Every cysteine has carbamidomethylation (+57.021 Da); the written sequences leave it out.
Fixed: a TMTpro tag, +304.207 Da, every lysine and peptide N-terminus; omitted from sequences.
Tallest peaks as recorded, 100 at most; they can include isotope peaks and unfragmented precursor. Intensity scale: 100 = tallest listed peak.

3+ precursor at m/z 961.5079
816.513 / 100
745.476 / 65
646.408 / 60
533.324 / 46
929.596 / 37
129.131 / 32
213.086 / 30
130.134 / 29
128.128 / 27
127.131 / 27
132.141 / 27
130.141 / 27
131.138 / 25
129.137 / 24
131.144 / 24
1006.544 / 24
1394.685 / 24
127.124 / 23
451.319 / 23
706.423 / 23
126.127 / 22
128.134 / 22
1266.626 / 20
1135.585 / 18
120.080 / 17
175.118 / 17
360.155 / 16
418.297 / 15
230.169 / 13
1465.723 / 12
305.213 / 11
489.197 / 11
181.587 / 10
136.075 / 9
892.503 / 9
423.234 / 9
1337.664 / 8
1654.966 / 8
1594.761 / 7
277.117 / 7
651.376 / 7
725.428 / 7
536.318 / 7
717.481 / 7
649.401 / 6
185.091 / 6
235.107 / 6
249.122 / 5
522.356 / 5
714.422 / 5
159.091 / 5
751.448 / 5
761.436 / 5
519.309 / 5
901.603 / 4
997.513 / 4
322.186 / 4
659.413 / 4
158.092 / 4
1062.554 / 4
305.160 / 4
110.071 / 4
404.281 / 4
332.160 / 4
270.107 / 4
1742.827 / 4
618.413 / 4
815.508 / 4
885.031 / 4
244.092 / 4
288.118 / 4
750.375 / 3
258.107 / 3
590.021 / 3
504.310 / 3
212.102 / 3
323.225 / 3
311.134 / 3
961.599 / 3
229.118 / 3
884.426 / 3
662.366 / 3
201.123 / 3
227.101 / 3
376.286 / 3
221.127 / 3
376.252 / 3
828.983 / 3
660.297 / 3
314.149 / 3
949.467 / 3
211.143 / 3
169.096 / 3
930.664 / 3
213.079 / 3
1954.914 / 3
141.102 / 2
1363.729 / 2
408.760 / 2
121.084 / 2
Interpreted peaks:
ion	m/z
b(5)	816.513
b(4)	745.476
b(3)	646.408
b(2)	533.324
b(6)	929.596
reporter	129.131
int(PD)	213.086
reporter	130.134
reporter	128.128
reporter	127.131
reporter	132.141
reporter	130.141
reporter	131.138
reporter	129.137
reporter	131.144
y(8)	1006.544
y(12)	1394.685
reporter	127.124
y(6)	706.423
reporter	126.127
reporter	128.134
y(10)	1266.626
y(9)	1135.585
Imm-F	120.080
y(1)	175.118
int(PDF)	360.155
b(1)	418.297
y(13)	1465.723
intact tag	305.213
int(PDFE)	489.197
y(7)	892.503
y(3)	423.234
y(11)	1337.664
y(14)	1594.761
int(FE)	277.117
y(4)	536.318
a(4)	717.481
y(5)	649.401
int(PD-CO)	185.091
int(TF)	249.122
Imm-W	159.091
a(6)	901.603
y(2)	322.186
y(1)-NH3	158.092
y(2)-NH3	305.160
a(3)	618.413
int(EN)	244.092
int(EAG)	258.107
int(DL)	229.118
int(DL-CO)	201.123
int(TF-CO)	221.127
int(IP)	211.143
Imm-F iso1	121.084
Assignment: LDLVAIPDFEAGAMENWGLLTFR [0.99]
PTMs: only the fixed ones
Molecular formula: C127[13C]7H205N29[15N]2O37S
Monoisotopic mass: 2881.5009 Da
Mass error: +0.3 ppm
Matched intensity: 82%
Backbone bonds with an ion: 20 of 22
Protein match: Leucyl-cystinyl aminopeptidase (Lnpep, Q8C129)
Protein positions: 417-439
Organism: Mus musculus
Measured neutral mass: 2881.502 Da

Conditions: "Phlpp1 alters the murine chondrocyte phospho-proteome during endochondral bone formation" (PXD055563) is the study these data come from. The sample derives from Mus musculus. The digesting enzyme was trypsin. The spectra were recorded on Orbitrap Fusion Lumos.